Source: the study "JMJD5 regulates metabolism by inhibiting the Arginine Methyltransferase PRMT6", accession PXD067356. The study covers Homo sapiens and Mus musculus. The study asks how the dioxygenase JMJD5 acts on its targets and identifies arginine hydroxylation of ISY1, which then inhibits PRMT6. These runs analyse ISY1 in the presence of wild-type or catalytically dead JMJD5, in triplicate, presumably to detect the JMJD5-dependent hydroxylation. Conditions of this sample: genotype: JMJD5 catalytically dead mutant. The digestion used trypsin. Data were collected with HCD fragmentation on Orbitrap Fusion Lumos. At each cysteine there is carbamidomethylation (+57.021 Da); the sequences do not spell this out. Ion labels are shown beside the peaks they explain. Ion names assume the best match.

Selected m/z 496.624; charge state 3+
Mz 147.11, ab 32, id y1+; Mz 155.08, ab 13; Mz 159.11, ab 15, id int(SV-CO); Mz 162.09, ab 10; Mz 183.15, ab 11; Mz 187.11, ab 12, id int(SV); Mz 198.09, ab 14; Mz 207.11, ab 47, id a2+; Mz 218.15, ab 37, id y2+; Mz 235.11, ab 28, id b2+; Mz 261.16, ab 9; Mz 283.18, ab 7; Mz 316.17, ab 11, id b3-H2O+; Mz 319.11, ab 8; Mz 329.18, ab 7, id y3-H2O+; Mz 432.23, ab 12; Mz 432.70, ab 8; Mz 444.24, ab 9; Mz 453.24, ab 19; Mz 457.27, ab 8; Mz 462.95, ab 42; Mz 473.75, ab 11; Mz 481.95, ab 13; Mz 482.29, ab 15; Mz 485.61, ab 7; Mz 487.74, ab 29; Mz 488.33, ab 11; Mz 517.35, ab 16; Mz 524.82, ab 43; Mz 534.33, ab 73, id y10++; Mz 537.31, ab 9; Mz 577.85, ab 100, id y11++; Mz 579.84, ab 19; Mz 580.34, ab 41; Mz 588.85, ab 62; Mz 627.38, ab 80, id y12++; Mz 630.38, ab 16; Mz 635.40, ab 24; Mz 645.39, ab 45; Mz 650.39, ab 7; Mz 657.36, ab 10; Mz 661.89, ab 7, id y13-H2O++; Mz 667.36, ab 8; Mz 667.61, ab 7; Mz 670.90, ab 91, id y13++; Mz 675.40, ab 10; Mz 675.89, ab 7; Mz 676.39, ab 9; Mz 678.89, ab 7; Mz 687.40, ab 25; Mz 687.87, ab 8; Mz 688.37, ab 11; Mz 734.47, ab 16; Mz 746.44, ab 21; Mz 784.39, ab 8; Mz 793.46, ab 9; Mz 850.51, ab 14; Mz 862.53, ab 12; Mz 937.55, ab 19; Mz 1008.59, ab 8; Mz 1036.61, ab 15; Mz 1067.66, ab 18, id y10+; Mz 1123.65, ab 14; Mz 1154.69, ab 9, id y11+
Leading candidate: FSVSPVVRVAVEAK
Probability: 90%
Mods: none
Calculated monoisotopic mass: 1486.8508 Da
Cleavages seen: 6 of 13
Stretches of unproven order: P5-E12